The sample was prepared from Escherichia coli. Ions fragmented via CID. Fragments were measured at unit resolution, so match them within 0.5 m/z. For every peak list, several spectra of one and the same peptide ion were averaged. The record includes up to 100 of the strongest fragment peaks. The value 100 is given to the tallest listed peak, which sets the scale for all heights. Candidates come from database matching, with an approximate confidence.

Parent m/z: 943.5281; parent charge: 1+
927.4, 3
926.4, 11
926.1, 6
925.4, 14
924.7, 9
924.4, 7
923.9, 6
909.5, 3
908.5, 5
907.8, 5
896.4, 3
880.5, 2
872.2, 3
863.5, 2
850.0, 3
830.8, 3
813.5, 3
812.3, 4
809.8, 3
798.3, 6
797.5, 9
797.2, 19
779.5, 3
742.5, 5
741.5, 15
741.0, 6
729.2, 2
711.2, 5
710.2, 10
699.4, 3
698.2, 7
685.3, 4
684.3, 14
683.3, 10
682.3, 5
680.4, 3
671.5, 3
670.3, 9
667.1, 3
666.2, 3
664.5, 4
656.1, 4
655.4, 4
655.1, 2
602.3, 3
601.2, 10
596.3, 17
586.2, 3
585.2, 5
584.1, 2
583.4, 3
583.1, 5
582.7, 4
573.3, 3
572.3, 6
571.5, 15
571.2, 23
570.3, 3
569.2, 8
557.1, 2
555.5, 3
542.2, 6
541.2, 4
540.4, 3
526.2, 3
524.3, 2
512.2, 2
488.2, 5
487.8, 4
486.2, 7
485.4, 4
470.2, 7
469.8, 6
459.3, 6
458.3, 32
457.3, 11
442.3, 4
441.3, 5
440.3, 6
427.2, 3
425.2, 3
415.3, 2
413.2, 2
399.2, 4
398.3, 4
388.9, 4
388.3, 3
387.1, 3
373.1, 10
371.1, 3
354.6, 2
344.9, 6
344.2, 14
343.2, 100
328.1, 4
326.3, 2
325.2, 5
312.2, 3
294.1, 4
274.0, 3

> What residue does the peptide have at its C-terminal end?
Lysine (K).

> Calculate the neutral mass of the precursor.
Mass (neutral) 942.521 Da, computed as (m/z − 1.00728) × 1.

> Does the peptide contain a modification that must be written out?
No modification to report.

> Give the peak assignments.
343.2 is y3, 458.3 is y4 or a5, 571.2 is y5, 797.2 is b8, 741.5 is y7, 925.4 is p-H2O, 601.2 is b6, 373.1 is b4, 670.3 is y6 or a7, 742.5 is y7 isotope, 602.3 is b6 isotope

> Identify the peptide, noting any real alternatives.
AMAVIDPVK
Assignment confidence: firm

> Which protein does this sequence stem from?
Glutamine--tRNA ligase (glnS, P00962), residues 343 to 351.

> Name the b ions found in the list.
b4, b6 and b8.

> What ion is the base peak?
The peak at m/z 343.2 is y3: the last 3 residues (PVK), charge 1+.